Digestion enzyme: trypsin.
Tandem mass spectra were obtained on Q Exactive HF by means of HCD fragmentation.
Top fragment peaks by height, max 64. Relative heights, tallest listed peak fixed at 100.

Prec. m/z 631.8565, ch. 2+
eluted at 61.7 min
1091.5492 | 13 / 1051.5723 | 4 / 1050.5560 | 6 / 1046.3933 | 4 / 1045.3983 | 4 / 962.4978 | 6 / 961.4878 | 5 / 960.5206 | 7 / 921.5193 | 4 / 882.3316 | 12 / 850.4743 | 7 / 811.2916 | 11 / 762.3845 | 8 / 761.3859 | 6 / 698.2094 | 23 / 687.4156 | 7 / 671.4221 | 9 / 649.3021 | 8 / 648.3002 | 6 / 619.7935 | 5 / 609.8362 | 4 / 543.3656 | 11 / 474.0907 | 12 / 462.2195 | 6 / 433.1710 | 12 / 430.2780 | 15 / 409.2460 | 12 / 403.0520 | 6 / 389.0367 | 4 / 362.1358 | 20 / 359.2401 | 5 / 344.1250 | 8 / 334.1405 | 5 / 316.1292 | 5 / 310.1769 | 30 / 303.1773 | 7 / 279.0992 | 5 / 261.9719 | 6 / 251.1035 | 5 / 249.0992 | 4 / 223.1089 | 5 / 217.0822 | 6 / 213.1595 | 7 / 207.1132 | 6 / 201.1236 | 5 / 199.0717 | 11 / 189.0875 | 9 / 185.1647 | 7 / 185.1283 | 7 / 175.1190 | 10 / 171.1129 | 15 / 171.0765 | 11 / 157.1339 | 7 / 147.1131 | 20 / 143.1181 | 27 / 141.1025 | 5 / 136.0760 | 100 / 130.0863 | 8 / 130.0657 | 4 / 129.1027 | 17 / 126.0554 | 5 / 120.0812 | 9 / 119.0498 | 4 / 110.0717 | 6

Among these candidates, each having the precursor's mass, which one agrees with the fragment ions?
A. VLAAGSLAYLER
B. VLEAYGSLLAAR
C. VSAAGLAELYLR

B fits best.

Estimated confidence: firm
Ions assigned: {"imm Y": 136.0760, "y4": 430.2780, "y5": 543.3656, "y1": 175.1190, "y7": 687.4156, "y8": 850.4743, "b2": 213.1595, "a2": 185.1647, "y10": 1050.5560, "y9": 921.5193}